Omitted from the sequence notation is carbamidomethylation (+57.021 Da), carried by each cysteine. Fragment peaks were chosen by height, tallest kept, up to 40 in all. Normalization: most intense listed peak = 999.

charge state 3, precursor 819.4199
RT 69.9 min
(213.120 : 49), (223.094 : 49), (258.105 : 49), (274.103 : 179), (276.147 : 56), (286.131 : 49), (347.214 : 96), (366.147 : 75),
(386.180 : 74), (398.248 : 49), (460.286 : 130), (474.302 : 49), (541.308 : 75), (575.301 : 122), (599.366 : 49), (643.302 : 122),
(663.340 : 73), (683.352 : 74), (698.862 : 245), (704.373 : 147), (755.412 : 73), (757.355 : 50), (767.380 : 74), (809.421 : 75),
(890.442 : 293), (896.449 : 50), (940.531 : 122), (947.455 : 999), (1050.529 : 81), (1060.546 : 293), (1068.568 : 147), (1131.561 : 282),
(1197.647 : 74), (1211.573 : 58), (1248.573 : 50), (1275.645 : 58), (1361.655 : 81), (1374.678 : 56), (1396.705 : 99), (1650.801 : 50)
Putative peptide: LALQDAASGLQEQAIGWEDLATR
Posterior probability: 90%
Runners-up: nothing close
Calculated monoisotopic mass: 2455.2343 Da | Bond coverage: 7 of 22 | From protein: Multimerin-2 (Mmrn2, A6H6E2) | Species: Mus musculus | Residues the ladder does not order: L1-D5, A6-Q11, E12-Q13, W17-D19, L20-R23
Explained peaks: 460.286 y4, 541.308 b5, 809.421 b9-H2O, 890.442 y7, 947.455 y8, 1060.546 y9, 1068.568 b11, 1131.561 y10, 1396.705 b14

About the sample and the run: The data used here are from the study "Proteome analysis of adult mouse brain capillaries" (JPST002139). The analysed material came from Mus musculus. Experimental condition: time: adult. enzyme=trypsin. The mass spectrometer was TripleTOF 5600.